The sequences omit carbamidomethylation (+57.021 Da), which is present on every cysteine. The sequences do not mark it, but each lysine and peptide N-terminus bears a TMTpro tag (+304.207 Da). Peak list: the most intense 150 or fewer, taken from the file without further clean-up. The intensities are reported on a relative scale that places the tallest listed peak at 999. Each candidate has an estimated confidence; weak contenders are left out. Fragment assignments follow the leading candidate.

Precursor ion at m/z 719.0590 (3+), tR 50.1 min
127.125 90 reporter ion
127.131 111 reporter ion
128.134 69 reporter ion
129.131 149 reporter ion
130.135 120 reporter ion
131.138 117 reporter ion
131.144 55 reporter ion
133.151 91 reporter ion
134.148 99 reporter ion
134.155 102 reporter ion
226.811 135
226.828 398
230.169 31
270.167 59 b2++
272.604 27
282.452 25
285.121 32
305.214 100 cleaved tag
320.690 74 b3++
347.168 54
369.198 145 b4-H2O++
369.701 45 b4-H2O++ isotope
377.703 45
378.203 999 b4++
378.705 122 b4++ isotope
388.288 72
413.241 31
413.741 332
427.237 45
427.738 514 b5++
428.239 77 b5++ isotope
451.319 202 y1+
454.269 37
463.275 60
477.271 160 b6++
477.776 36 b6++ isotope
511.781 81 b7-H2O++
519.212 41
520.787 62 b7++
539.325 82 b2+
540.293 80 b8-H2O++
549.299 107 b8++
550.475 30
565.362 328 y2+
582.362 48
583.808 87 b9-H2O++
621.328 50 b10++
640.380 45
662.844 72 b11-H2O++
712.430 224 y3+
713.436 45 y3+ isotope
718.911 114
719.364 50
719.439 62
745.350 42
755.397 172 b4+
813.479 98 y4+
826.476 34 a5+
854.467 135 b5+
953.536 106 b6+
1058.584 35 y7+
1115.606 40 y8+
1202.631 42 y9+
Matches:
* PHTDVVSGSGTTFNK | 0.99
Formula: C82[13C]14H153N21[15N]4O30
Monoisotopic mass: 2154.1566 Da
Error: -0.7 ppm
Cleavages seen: 12 of 14
Protein: Uncharacterized protein (Bd2927, Q6MJ56)
Position in protein: 151-165
Cleavage: one end was not made by the enzyme

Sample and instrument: For digestion, trypsin was used. MS instrument: Orbitrap Fusion Lumos.